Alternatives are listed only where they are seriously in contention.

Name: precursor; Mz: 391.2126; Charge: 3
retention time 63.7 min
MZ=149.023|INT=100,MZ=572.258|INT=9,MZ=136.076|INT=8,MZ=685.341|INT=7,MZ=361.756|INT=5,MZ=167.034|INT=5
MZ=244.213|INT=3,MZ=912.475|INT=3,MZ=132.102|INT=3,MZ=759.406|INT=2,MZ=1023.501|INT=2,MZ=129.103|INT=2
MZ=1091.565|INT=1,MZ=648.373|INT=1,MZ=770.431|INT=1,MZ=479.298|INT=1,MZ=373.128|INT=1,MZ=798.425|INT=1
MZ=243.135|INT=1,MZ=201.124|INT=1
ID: YRHDLINQL
Conf.: confident, 99%
Calculated monoisotopic mass: 1170.6146 Da
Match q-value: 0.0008
Explained peaks: 572.26 = b4, 136.08 = imm. Y, 685.34 = b5, 912.48 = b7, 132.10 = y1, 1023.50 = b8-NH3, 770.43 = a6, 798.43 = b6, 243.14 = y2-NH3

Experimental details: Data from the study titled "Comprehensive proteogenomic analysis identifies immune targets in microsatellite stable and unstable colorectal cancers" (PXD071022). Species of origin: Homo sapiens. Measurement was carried out with no protease digestion. Spectra from Orbitrap Ascend.